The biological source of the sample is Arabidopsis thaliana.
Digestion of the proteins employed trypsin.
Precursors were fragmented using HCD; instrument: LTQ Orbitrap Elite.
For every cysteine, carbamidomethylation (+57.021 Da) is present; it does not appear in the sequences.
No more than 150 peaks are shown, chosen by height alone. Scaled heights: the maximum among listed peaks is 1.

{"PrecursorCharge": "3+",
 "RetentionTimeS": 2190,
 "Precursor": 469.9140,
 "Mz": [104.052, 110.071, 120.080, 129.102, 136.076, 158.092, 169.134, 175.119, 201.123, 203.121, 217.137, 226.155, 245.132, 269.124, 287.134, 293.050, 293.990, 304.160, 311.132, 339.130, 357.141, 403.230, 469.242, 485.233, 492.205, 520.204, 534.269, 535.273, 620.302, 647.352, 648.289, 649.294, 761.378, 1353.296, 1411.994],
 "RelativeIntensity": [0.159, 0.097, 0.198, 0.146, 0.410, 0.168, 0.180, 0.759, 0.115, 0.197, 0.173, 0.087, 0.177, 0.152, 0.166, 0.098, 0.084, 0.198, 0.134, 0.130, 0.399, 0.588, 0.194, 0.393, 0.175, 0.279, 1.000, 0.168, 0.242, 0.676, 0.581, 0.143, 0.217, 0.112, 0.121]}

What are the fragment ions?
- immonium M, 104.052
- immonium Y, 136.076
- y1-NH3, 158.092
- y1, 175.119
- internal-LM-CO, 217.137
- b2, 226.155
- internal-LM, 245.132
- y2-NH3, 287.134
- y2, 304.160
- internal-PGSD, 357.141
- y3, 403.230
- b5, 485.233
- internal-PGSDY, 520.204
- y4, 534.269
- y4 iso1, 535.273
- a6, 620.302
- y5, 647.352
- b6, 648.289
- b6 iso1, 649.294
- b7, 761.378

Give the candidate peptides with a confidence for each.
KPGSDYILMVER
Confidence in the match: very high, 99%

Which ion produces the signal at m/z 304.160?
The ion y2 gives the peak at m/z 304.160; it corresponds to the last 2 residues (ER), charge 1+.

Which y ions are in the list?
y1, y2, y3, y4 and y5.

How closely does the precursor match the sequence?
The computed m/z is 469.9149; the error is therefore -1.9 ppm.